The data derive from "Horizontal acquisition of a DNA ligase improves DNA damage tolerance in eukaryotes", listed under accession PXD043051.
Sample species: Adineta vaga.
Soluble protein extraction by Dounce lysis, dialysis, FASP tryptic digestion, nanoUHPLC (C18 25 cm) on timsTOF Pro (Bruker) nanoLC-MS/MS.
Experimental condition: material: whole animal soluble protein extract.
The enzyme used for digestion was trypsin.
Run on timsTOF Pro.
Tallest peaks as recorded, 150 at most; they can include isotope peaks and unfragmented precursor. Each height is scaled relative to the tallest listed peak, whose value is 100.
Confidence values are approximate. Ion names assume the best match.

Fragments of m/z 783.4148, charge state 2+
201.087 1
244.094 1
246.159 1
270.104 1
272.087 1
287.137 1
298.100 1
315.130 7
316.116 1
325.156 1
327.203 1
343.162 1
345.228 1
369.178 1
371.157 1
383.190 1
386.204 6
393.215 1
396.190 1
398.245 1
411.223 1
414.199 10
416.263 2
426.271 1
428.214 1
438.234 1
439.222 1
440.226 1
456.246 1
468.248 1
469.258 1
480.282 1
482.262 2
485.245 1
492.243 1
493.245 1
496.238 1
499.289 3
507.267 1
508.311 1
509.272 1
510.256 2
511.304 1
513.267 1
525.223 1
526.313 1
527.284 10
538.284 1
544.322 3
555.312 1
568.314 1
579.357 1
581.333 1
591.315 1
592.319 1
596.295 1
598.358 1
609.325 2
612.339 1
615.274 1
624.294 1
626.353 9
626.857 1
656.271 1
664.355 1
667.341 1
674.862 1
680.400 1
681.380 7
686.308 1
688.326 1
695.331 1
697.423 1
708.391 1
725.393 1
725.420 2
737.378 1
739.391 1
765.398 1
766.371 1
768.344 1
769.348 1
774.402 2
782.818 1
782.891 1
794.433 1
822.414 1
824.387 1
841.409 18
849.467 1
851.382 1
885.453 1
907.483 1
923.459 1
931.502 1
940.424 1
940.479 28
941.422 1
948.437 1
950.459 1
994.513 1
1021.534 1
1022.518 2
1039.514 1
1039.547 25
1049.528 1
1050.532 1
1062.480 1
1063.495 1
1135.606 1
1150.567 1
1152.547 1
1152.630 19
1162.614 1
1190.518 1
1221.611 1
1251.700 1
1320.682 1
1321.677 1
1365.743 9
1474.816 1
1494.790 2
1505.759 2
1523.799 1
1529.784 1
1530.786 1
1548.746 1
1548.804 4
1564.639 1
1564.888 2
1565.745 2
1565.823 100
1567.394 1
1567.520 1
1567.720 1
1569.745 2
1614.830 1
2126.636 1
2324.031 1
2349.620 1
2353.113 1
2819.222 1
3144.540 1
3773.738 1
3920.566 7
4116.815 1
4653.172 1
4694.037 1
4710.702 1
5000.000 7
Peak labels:
| m/z | ion |
|---|---|
| 246.16 | y2 |
| 345.23 | y3 |
| 416.26 | y4 |
| 544.32 | y5 |
| 681.38 | y6 |
| 841.41 | y7 |
| 940.48 | y8 |
| 1039.55 | y9 |
| 1152.63 | y10 |
| 1251.70 | y11 |
| 1365.74 | y12 |
| 1494.79 | y13 |
| 201.09 | b2 |
| 315.13 | b3 |
| 414.20 | b4 |
| 527.28 | b5 |
| 626.35 | b6 |
| 725.42 | b7 |
| 885.45 | b8 |
| 1022.52 | b9 |
| 1150.57 | b10 |
| 1221.61 | b11 |
| 1320.68 | b12 |
| 664.36 | y6-NH3 |
| 824.39 | y7-NH3 |
| 923.46 | y8-NH3 |
| 1135.61 | y10-NH3 |
| 674.86 | y12-NH3 2+ |
| 298.10 | b3-NH3 |
| 396.19 | b4-H2O |
| 509.27 | b5-H2O |
| 510.26 | b5-NH3 |
| 609.33 | b6-NH3 |
| 708.39 | b7-NH3 |
| 287.14 | a3 |
| 386.20 | a4 |
| 499.29 | a5 |
| 598.36 | a6 |
| 697.42 | a7 |
| 994.51 | a9 |
| 774.40 | parent-H2O 2+ |
| 1565.82 | parent |
| 244.09 | internal-EN |
| 327.20 | internal-NVL |
| 343.16 | internal-ENV |
| 426.27 | internal-NVLV |
| 456.25 | internal-ENVL |
| 525.22 | internal-VC(+57.02)HQ |
Best hit: AENVLVVC(+57.02)HQAVAR
Probability correct: 99%
Alternatives: none close
Theoretical neutral mass: 1564.8144 Da
Mass error: +0.4 ppm
Backbone bonds with an ion: 12 of 13
Precursor neutral mass: 1564.815 Da
Order not shown by the fragments: A13-R14